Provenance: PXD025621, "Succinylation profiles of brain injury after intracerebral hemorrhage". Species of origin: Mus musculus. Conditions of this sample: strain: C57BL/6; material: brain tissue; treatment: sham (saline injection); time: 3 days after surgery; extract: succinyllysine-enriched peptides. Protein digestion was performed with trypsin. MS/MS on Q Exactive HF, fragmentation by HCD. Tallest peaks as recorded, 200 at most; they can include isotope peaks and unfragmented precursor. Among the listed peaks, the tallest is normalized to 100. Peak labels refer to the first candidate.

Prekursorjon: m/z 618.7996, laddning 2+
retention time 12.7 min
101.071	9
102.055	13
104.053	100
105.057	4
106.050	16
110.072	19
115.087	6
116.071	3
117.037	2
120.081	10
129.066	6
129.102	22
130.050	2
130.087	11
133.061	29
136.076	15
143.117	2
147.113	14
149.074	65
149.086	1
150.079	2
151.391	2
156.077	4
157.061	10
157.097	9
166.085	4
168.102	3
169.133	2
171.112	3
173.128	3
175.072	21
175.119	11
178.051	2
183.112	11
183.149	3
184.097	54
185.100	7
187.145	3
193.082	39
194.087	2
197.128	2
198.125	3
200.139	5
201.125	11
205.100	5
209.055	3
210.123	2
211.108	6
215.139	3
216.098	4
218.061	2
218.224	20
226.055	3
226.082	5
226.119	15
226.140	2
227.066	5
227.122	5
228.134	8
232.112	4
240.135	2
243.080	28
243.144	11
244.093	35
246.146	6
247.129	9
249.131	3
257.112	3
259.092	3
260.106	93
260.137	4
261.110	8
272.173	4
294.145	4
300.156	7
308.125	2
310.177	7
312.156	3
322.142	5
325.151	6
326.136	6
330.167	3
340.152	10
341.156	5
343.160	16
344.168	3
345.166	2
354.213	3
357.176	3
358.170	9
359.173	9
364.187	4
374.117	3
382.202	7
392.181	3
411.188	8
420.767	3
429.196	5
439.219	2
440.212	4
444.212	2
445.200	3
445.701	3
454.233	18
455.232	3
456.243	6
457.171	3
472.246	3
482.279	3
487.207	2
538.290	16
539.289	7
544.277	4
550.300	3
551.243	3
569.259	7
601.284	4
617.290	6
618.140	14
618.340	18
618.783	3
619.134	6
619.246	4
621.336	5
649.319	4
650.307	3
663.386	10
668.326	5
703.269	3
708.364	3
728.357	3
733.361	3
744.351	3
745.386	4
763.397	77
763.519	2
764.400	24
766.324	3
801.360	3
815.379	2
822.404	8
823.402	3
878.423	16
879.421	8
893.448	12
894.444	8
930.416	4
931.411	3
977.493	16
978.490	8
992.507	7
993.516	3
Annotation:
101.07: imm. Q
104.05: imm. M
105.06: imm. M+i
129.10: y1-H2O
130.09: y1-NH3
136.08: imm. Y
147.11: y1
232.11: a2
243.08: b2-NH3
260.11: b2
261.11: b2+i
310.18: y2
312.16: internal VDP
343.16: internal QVD
382.20: y5^2
440.21: internal QVDP
454.23: internal PQK(+100.02)
455.23: internal PQK(+100.02)+i
457.17: b4-NH3
538.29: y3
539.29: y3+i
544.28: y8-H2O^2
569.26: internal DPQK(+100.02)
617.29: internal PQK(+100.02)Y
649.32: y4-NH3
763.40: y5
764.40: y5+i
878.42: y6
879.42: y6+i
977.49: y7
978.49: y7+i
Rank 1: MQVDPQK(+100.02)YK
Reliability: 99%
Modifications: succinylation on K7
Molecular formula: C54H85N13O18S
Calculated monoisotopic mass: 1235.5856 Da
Cleavages seen: 6 of 8
Protein match: Solute carrier family 25 member 3 (Slc25a3, Q8VEM8)
Organism: Mus musculus
Measured neutral mass: 1235.585 Da